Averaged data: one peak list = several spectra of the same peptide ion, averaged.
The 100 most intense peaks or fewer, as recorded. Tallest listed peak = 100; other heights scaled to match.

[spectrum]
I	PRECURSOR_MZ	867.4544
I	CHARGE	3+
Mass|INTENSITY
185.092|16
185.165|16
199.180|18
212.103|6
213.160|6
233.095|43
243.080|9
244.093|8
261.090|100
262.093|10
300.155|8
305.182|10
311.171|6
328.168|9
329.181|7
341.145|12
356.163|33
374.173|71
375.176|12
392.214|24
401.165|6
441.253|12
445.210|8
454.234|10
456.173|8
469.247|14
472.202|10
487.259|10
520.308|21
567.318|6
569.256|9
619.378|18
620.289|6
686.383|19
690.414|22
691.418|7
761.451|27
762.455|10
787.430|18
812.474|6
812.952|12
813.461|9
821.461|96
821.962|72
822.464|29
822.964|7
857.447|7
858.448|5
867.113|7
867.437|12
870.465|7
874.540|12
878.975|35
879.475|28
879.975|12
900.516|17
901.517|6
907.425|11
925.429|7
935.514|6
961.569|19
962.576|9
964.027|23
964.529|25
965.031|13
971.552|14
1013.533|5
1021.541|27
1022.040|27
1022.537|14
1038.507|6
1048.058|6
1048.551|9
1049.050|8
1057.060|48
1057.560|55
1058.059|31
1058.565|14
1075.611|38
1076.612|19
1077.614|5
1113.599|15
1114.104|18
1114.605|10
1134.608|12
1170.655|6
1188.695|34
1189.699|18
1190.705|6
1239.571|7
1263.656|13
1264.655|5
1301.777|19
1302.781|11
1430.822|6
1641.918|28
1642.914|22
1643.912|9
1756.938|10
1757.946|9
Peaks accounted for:
| m/z | ion |
|---|---|
| 233.095 | a2 |
| 243.080 | b2-H2O |
| 244.093 | int(ADG) |
| 261.090 | b2 |
| 262.093 | b2 13C |
| 300.155 | int(IAD) |
| 305.182 | y3 |
| 356.163 | b3-H2O |
| 374.173 | b3 |
| 375.176 | b3 13C |
| 392.214 | y4 |
| 401.165 | int(DGID) |
| 469.247 | b4-H2O |
| 487.259 | b4 |
| 520.308 | y5 |
| 619.378 | y6 |
| 690.414 | y7 |
| 691.418 | y7 13C |
| 761.451 | y8 |
| 762.455 | y8 13C |
| 812.952 | y16-H2O++ |
| 813.461 | y16-H2O++ 13C |
| 870.465 | y17-H2O++ |
| 874.540 | y9 |
| 961.569 | y10 |
| 962.576 | y10 13C |
| 1048.551 | y21-H2O++ |
| 1049.050 | y21-H2O++ 13C |
| 1075.611 | y11 |
| 1076.612 | y11 13C |
| 1077.614 | y11 13C2 |
| 1188.695 | y12 |
| 1189.699 | y12 13C |
| 1190.705 | y12 13C2 |
| 1301.777 | y13 |
| 1302.781 | y13 13C |
| 1430.822 | y14 |
Ranked matches:
#1 EMLIADGIDPN(deam)ELLNSLAAVKSGTK: high, 99%
Modified residues: deamidation on N11
Elemental formula: C112H190N28O40S
Intensity explained: 40%
Bonds covered: 15 of 24
Protein match: DNA-binding protein H-NS (hns, P0ACF8)
Organism: Escherichia coli
Order not fixed by the main ion series: E1-M2, A5-N11, G23-K25

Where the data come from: Species sampled: Escherichia coli. Dissociation method: HCD.